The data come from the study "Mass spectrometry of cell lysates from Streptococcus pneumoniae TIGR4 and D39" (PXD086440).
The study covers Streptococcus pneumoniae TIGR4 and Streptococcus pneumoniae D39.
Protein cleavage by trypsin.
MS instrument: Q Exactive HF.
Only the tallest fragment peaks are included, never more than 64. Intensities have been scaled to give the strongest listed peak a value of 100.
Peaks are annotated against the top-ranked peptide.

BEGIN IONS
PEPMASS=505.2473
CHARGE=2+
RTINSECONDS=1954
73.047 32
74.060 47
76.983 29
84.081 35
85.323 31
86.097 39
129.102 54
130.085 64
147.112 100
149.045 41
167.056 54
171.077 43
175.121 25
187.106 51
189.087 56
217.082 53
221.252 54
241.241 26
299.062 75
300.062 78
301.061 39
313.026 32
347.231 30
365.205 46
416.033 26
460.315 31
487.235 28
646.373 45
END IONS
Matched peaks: 147.112 -> y1, 347.231 -> y3, 460.315 -> y4, 646.373 -> y6, 217.082 -> b2, 129.102 -> y1-H2O, 130.085 -> y1-NH3, 74.060 -> a1, 189.087 -> a2, 84.081 -> K-NH3 immonium, 86.097 -> L/I immonium
Best candidate: TDM[+15.9949]GELSIK (confidence 99%)
PTMs: oxidation on M3
Chemical formula: C41H72N10O17S
Calculated mass: 1008.4798 Da
Matched intensity: 44%
Bond coverage: 5 of 8
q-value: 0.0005
Observed mass: 1008.480 Da